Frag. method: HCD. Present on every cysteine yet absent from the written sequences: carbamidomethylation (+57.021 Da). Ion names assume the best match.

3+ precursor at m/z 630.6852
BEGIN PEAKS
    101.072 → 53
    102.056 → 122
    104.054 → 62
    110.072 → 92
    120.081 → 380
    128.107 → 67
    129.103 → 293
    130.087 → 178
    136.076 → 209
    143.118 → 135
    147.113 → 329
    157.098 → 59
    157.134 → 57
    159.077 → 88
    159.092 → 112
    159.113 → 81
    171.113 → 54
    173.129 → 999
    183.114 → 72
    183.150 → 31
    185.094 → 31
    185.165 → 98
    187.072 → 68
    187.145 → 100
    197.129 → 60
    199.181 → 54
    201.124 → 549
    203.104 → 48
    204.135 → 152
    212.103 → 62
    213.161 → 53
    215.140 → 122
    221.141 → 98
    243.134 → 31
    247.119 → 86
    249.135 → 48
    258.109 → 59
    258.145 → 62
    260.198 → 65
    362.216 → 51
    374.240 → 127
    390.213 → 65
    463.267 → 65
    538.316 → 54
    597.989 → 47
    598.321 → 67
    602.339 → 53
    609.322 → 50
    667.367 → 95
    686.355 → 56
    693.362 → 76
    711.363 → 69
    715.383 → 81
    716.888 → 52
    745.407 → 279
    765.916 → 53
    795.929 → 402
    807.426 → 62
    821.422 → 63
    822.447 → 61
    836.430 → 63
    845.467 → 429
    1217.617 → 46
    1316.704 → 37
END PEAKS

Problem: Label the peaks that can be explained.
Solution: imm(E) (102.056); imm(F) (120.081); y1-H2O+ (129.103); y1-NH3+ (130.087); y1+ (147.113); internal GV (157.098); internal TG (159.077); a2+ (173.129); b2-H2O+ (183.114); internal IV-CO (185.165); internal Q(+0.98)G (187.072); b2+ (201.124); internal IV (213.161); internal VTG (258.145); y2+ (260.198); y3+ (374.240); y9++ (538.316); y11++ (667.367); y12++ (716.888); y13++ (745.407); y14++ (795.929); y15++ (845.467)

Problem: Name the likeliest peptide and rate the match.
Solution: SIVTGVEQ(+0.98)GRLIFDNLK, 98%

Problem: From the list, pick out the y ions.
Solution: y1, y2, y3, y9, y11, y12, y13, y14 and y15.

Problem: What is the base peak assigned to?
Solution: The ion a2+ accounts for m/z 173.129: the first 2 residues (SI), charge 1+, minus CO.

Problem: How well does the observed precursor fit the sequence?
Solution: Referenced to the computed m/z of 630.6826, the error is +4.2 ppm.